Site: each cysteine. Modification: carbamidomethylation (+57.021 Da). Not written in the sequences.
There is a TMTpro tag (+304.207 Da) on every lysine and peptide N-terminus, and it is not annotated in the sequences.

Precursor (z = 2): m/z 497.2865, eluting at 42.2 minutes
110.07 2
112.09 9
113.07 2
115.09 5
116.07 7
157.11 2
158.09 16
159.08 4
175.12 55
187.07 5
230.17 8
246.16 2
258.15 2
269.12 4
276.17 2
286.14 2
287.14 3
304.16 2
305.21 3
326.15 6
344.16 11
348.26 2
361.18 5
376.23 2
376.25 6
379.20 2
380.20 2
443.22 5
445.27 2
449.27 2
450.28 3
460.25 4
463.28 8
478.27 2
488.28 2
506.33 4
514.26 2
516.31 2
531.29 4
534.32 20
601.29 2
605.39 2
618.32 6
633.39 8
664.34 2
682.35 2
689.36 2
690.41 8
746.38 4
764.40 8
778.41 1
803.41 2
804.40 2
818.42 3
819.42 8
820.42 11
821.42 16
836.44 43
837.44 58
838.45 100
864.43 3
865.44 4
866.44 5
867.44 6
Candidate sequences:
1. ASAVGER (99%)
PTMs: only the fixed ones
Calculated mass: 992.5575 Da
Error: +0.9 ppm
Explained intensity: 36%
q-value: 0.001
Neutral mass: 992.558 Da
Marked peaks:
imm R-17 112.09
y1-18 157.11
y1-17 158.09
y1 175.12
internal-SAV 258.15
internal-VGE 286.14
y2-17 287.14
y2 304.16
whole tag 305.21
y3-17 344.16
a1 348.26
y3 361.18
b1 376.25
y4-17 443.22
b2-18 445.27
y4 460.25
b2 463.28
precursor-18^2 488.28
a3 506.33
y5-17 514.26
b3-18 516.31
y5 531.29
b3 534.32
y6-17 601.29
a4 605.39
y6 618.32
b4 633.39
b5 690.41

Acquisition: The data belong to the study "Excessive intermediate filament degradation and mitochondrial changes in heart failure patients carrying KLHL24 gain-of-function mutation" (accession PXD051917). Sample source (organism): Homo sapiens. Peptides were produced with trypsin as the protease. Measured on Orbitrap Exploris 480 (HCD).